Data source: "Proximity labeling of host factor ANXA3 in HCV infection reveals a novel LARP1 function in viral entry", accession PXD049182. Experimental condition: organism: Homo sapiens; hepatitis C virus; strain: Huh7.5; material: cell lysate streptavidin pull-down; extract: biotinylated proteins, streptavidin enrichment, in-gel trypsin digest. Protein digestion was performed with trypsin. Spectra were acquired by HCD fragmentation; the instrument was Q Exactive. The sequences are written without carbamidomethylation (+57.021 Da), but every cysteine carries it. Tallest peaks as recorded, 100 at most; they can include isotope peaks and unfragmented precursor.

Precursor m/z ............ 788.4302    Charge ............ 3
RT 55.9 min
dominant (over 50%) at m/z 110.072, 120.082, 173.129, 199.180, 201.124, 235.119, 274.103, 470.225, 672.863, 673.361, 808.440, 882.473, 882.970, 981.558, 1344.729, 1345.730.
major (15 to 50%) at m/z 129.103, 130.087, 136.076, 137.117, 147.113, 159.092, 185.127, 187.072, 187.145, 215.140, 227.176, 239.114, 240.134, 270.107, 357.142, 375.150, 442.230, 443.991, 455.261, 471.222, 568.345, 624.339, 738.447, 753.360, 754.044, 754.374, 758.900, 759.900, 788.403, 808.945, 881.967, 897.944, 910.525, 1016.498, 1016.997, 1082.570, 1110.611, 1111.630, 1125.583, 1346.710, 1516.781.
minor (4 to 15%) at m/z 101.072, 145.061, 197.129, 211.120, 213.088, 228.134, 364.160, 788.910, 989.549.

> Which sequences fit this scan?
1) ISGETIFVTAPHEATAGIIGVNR(+10) 99%

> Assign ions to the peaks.
110.072: imm. H | 120.082: imm. F | 145.061: int(SG) | 173.129: a(2) | 185.127: y(1) | 187.072: int(GE) | 187.145: int(TI-CO) | 197.129: int(TI-H2O) | 199.180: int(II-CO) | 201.124: b(2) | 215.140: int(TI) | 227.176: int(II) | 228.134: y(4)++ | 235.119: int(PH) | 240.134: b(3)-H2O | 274.103: int(SGE) | 364.160: int(PHE) | 375.150: int(SGET) | 455.261: y(4) | 470.225: b(5)-H2O | 568.345: y(5) | 624.339: y(12)++ | 672.863: y(13)++ | 673.361: y(13)++ iso1 | 738.447: y(7) | 758.900: y(15)++ | 808.440: y(16)++ | 808.945: y(16)++ iso1 | 881.967: y(17)++ | 882.473: y(17)++ iso1 | 882.970: y(17)++ iso2 | 910.525: y(9) | 981.558: y(10) | 1110.611: y(11) | 1125.583: y(22)++ | 1344.729: y(13) | 1345.730: y(13) iso1 | 1516.781: y(15)

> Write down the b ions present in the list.
b2.

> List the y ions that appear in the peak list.
y1, y4, y5, y7, y9, y10, y11, y12, y13, y15, y16, y17 and y22.